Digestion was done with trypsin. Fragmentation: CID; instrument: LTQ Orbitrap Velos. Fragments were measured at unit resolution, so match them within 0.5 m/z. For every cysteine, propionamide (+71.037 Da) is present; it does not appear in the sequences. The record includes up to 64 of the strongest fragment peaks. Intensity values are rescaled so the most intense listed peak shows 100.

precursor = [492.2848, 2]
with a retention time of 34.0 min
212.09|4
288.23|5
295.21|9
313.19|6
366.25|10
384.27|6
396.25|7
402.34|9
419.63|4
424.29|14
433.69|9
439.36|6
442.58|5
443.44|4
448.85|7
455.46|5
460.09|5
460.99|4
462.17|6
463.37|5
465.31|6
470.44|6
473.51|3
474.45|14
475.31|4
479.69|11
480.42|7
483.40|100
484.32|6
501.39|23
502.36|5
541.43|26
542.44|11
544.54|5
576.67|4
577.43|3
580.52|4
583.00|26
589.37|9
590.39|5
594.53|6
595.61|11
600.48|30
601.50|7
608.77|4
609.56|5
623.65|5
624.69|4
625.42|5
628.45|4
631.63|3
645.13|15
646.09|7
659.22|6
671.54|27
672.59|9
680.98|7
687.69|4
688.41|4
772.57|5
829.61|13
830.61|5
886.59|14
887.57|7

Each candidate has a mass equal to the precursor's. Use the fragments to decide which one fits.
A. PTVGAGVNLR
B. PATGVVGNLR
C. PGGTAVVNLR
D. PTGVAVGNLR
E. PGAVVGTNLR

Candidate C. Tally of matched b and y ions: 6 for A, 4 for B, 13 for C, 4 for D and 7 for E.

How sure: high
Fragment assignments: 212.09 b3 | 288.23 y2 | 295.21 b4-H2O | 313.19 b4 | 366.25 b5-H2O | 384.27 b5 | 402.34 y3 | 465.31 b6-H2O | 501.39 y4 | 502.36 y4 M+1 | 600.48 y5 | 601.50 y5 M+1 | 671.54 y6 | 672.59 y6 M+1 | 772.57 y7 | 829.61 y8 | 830.61 y8 M+1 | 886.59 y9 | 887.57 y9 M+1